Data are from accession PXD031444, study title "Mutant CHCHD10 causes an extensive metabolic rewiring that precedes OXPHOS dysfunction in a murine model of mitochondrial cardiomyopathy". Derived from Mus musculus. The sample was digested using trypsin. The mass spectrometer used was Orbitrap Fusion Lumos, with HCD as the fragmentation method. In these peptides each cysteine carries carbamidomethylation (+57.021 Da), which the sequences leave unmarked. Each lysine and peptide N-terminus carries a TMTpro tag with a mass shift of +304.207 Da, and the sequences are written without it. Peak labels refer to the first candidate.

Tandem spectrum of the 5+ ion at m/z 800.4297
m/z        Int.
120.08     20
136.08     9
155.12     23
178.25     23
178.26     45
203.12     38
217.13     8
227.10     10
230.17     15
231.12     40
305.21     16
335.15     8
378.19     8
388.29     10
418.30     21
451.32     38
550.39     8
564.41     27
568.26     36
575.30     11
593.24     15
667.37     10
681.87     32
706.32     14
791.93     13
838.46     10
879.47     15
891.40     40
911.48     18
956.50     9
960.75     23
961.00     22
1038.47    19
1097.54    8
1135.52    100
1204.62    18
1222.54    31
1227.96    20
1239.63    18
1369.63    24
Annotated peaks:
451.32,y1
681.87,b9^2+
418.30,b1
120.08,imm(F)
305.21,tag ion
879.47,y16^3+
136.08,imm(Y)
550.39,y2
Likeliest peptide: LEAQTRPFDIRTECFVPDDKEEYVK (confidence 60%)
Neutral mass: 3997.112 Da